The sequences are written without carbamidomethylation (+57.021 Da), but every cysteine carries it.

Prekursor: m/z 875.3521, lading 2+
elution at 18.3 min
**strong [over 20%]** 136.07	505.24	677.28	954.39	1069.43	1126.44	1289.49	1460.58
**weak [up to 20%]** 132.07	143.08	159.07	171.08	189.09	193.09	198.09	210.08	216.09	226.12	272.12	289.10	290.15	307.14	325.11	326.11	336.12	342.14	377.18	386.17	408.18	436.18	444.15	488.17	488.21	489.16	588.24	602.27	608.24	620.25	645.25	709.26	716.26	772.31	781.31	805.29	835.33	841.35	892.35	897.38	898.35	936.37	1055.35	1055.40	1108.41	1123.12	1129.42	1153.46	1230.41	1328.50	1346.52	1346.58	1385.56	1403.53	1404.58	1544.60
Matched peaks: immonium Y (136.07), internal TG (159.07), b2-H2O (171.08), b2 (189.09), b3-H2O (272.12), y2 (290.15), internal YGD (336.12), b5-H2O (386.17), y4-NH3 (488.21), y4 (505.24), y5 (620.25), y12 2+ (645.25), y6 (677.28), y16-H2O 2+ (772.31), y16 2+ (781.31), b10-H2O (835.33), b11-H2O (892.35), y8 (897.38), y9-H2O (936.37), y9 (954.39), b12-H2O (1055.40), y10 (1069.43), y11-H2O (1108.41), y11 (1126.44), y12 (1289.49), y13-H2O (1328.50), y13 (1346.52), y14-H2O (1385.56), y14 (1403.53), b16 (1460.58), y16-NH3 (1544.60)
Top candidate: TSTGGGYGDGGYGDNTDR [high, 99%]
Modified residues: none
Calculated mass: 1748.6874 Da
Precursor error: +1.3 ppm
Backbone bonds with an ion: 12 of 17
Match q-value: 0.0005
Neutral mass: 1748.690 Da
Order not shown by the fragments: T1-S2, T3-G4, G11-Y12, N15-T16, D17-R18

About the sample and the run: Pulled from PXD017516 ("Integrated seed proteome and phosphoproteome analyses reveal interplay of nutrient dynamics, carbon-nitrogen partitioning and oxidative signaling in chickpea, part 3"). The sample material stems from Cicer arietinum. Digestion protease: trypsin. The mass spectrometer used for acquisition was TripleTOF 6600.